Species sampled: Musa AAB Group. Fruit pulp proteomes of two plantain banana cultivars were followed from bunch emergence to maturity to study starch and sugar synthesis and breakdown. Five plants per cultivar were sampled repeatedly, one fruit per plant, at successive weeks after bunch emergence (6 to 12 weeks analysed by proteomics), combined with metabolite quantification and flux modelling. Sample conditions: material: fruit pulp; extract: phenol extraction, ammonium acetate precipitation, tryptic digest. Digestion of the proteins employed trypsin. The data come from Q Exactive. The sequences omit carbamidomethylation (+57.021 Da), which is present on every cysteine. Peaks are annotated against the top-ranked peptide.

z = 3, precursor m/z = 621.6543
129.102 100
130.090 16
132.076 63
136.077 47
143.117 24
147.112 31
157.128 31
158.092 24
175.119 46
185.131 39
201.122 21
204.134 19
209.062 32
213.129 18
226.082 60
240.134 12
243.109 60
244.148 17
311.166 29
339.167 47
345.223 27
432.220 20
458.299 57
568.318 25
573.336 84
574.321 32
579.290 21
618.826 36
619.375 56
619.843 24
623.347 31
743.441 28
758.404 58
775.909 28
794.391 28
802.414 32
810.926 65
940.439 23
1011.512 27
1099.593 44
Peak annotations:
175.119: y1 +R
345.223: y3 +AV
573.336: y5 +DI
743.441: y7 +GL
1099.593: y11
618.826: y12++ +H
810.926: y16++
243.109: b2 +NQ
158.092: y1-NH3
802.414: y16-NH3++
226.082: b2-NH3
Assignment: NQAELAHGANNGLDIAVR (highly likely, 90%)
Mods: none; Formula: C77H127N27O27